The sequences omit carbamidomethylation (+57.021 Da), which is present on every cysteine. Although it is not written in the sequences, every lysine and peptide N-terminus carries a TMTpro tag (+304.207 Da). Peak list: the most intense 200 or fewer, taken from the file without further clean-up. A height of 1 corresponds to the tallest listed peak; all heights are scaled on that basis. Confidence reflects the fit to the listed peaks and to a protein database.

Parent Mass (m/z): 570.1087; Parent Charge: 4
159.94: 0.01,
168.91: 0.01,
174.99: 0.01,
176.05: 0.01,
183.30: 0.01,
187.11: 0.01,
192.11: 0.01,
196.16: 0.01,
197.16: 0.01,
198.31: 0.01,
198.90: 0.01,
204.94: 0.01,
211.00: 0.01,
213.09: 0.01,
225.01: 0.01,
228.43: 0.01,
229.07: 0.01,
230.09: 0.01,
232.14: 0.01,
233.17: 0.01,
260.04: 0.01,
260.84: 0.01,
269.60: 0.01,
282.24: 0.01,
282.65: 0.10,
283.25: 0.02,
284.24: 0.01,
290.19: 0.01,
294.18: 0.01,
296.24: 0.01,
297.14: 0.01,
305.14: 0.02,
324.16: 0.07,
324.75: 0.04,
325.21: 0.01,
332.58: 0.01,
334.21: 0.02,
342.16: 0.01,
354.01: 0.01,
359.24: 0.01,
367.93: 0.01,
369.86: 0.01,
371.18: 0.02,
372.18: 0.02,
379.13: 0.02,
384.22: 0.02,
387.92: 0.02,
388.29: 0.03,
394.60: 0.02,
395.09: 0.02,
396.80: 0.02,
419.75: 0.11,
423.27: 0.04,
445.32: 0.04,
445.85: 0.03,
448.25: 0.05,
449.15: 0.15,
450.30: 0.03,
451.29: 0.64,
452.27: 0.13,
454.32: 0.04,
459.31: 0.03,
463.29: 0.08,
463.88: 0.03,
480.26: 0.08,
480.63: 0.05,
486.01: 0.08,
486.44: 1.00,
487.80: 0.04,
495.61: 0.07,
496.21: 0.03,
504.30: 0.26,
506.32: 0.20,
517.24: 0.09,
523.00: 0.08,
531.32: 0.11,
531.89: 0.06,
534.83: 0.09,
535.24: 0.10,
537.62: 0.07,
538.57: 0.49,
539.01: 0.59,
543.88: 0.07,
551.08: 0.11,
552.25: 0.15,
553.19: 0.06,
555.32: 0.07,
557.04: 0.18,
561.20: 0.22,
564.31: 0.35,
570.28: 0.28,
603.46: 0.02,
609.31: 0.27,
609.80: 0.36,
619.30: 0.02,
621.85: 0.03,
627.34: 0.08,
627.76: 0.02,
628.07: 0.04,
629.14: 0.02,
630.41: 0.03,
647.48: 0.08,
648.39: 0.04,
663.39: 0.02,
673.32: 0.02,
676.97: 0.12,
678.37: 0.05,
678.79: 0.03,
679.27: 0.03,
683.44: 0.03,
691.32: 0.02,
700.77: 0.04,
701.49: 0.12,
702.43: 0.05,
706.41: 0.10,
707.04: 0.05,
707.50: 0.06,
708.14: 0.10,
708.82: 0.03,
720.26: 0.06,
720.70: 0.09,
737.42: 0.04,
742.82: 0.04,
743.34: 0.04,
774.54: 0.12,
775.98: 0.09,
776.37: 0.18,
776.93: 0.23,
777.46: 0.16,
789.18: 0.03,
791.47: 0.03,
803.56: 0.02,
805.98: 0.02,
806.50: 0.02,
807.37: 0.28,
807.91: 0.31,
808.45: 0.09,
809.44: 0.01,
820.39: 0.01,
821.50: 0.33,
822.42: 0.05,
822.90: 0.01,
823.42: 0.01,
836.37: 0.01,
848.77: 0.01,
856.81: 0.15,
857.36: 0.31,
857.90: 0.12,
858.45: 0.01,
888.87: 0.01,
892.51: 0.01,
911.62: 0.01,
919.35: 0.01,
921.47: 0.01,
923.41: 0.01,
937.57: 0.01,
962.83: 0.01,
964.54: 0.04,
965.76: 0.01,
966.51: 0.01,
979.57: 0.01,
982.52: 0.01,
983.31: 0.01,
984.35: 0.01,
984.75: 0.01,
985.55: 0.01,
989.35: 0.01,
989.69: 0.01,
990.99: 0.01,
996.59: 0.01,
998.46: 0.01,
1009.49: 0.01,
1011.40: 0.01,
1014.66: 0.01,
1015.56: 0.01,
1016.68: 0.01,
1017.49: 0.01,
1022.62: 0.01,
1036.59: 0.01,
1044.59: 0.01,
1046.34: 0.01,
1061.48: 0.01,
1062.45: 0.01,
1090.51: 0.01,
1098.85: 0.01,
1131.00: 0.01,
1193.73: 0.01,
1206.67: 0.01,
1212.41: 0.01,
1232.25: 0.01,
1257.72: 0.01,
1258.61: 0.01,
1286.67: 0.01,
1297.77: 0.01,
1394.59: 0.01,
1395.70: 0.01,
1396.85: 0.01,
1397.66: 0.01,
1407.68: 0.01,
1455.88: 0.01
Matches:
1) VLLAHSVKPDGTK [0.99]
Molecular formula: C85[13C]21H180N20[15N]6O27; Calculated monoisotopic mass: 2276.4038 Da; Precursor error: +0.8 ppm; Backbone bonds with an ion: 10 of 12; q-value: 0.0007; Source protein: MutT-like domain protein (KY5_0143c, A0A291Q0F8); Organism: Streptomyces formicae; Neutral mass: 2276.406 Da; Stretches of unproven order: V1-L2, P9-D10
Ions assigned: 419.75: b_5++, 451.29: y_1+, 452.27: y_1+ M+1, 463.29: b_6++, 486.44: b_8+++, 517.24: b_2+, 535.24: y_2-NH3+, 552.25: y_2+, 553.19: y_2+ M+1, 557.04: b_10+++, 609.31: y_3+, 609.80: b_12+++, 627.34: y_6++, 630.41: b_3+, 676.97: y_7++, 683.44: b_4-H2O+, 701.49: b_4+, 702.43: b_4+ M+1, 706.41: y_4-H2O+, 720.70: y_8++ or b_8-NH3++, 789.18: y_9++, 821.50: y_5+, 822.42: y_5+ M+1

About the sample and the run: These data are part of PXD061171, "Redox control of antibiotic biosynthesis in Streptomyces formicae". The biological material was derived from Streptomyces formicae. Conditions of this sample: material: whole-cell biomass; medium: SFM agar; time: 5 days growth. Digestion of the proteins employed trypsin. Instrument = Orbitrap Eclipse; fragmentation = CID. Expect fragment mass errors of up to 0.5 m/z.